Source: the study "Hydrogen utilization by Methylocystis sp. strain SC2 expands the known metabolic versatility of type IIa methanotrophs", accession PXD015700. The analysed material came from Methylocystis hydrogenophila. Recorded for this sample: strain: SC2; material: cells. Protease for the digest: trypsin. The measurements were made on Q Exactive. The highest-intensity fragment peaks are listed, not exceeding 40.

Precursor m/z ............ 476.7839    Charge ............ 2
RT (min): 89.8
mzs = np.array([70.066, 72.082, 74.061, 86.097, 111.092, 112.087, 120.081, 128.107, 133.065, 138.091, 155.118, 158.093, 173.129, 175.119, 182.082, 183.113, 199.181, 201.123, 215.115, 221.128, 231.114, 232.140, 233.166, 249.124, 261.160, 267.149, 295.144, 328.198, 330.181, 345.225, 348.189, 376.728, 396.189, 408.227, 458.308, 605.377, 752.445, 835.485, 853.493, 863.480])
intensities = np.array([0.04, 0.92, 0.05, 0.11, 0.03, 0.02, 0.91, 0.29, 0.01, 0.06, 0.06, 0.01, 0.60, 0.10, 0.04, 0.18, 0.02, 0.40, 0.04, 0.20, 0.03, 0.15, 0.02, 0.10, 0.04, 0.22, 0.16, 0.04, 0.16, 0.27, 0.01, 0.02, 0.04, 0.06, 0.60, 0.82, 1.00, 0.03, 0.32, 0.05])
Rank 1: VTFFLIGR (0.99)
Elemental formula: C47H73N11O10
Theoretical neutral mass: 951.5542 Da
Mass error: -1.0 ppm
Intensity explained: 93%
Bonds covered: 7 of 7
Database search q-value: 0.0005
Observed mass: 951.553 Da
Fragment annotation:
72.08 imm(V)
74.06 imm(T)
86.10 imm(L/I)
112.09 imm(R-NH3)
120.08 imm(F)
158.09 y1-NH3
173.13 a2
175.12 y1
183.11 b2-H2O
201.12 b2
215.12 y2-NH3
221.13 internal-TF-CO
231.11 internal-TF-H2O
232.14 y2
233.17 internal-FL-CO
249.12 internal-TF
261.16 internal-FL
267.15 internal-FF-CO
295.14 internal-FF
328.20 y3-NH3
330.18 b3-H2O
345.23 y3
348.19 b3
376.73 y6(2+)
396.19 internal-TFF
408.23 internal-FFL
458.31 y4
605.38 y5
752.45 y6
835.49 y7-H2O
853.49 y7